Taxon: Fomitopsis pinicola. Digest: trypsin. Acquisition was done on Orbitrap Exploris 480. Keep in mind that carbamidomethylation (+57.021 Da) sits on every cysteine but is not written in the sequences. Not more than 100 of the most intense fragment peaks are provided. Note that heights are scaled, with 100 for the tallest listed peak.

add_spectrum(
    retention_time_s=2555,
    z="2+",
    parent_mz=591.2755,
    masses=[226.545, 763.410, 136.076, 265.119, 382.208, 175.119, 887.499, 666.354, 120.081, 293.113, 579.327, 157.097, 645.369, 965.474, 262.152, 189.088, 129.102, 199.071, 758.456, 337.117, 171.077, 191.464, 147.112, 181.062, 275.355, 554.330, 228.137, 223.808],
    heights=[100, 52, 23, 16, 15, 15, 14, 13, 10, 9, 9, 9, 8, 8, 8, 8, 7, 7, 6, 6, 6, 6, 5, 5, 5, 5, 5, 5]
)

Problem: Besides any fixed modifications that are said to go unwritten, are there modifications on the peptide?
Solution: Modifications to report: none.

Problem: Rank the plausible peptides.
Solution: ESSDPSGFLSR (high)

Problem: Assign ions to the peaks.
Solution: 175.119 -> y1; 262.152 -> y2; 579.327 -> y5; 666.354 -> y6; 763.410 -> y7; 382.208 -> y7^2; 965.474 -> y9; 199.071 -> b2-18; 189.088 -> a2; 120.081 -> imm(F)

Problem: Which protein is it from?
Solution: MFS general substrate transporter (DAEQUDRAFT_188134, A0A165U2V4, Daedalea quercina), residues 37 to 47 (shared; other genes: 1).

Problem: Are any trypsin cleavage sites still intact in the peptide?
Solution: The peptide contains none.